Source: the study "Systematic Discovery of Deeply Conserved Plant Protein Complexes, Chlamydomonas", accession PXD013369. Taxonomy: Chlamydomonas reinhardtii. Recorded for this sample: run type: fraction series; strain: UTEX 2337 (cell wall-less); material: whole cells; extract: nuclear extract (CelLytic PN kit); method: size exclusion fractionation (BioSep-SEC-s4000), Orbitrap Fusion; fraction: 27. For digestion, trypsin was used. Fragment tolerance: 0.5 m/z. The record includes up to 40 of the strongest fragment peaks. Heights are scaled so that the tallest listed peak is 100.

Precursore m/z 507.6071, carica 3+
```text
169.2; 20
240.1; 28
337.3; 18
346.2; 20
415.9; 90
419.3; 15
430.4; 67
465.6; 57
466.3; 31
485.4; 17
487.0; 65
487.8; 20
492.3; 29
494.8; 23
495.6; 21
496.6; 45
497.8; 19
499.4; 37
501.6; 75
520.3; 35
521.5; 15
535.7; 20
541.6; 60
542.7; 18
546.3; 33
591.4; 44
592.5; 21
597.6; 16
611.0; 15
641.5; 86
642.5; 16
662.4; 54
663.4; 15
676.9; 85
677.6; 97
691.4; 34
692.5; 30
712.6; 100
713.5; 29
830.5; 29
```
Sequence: PAAPKPEPAAATSAGGK (high, 99%)
Precursor mass error: +0.0 ppm | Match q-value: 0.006 | From protein: RRM domain-containing protein (CHLRE_10g466450v5, A0A2K3DC97) | Organism: Chlamydomonas reinhardtii | Neutral mass: 1519.799 Da
Matched peaks:
```text
169.2; 20 [b2+]
240.1; 28 [b3+]
337.3; 18 [b4+ or b7-H2O++]
346.2; 20 [b7++]
415.9; 90 [y10++]
419.3; 15 [y5+]
430.4; 67 [b9++]
465.6; 57 [b10++]
466.3; 31 [n/a]
485.4; 17 [n/a]
487.0; 65 [n/a]
487.8; 20 [n/a]
492.3; 29 [b11-H2O++]
494.8; 23 [n/a]
495.6; 21 [n/a]
496.6; 45 [n/a]
497.8; 19 [n/a]
499.4; 37 [n/a]
501.6; 75 [n/a]
520.3; 35 [y6+]
521.5; 15 [n/a]
535.7; 20 [n/a]
541.6; 60 [n/a]
542.7; 18 [n/a]
546.3; 33 [n/a]
591.4; 44 [y7+]
592.5; 21 [y7+ 13C]
597.6; 16 [n/a]
611.0; 15 [n/a]
641.5; 86 [y14++]
642.5; 16 [n/a]
662.4; 54 [y8+]
663.4; 15 [y8+ 13C]
676.9; 85 [y15++]
677.6; 97 [n/a]
691.4; 34 [b7+]
692.5; 30 [n/a]
712.6; 100 [y16++]
713.5; 29 [n/a]
830.5; 29 [y10+]
```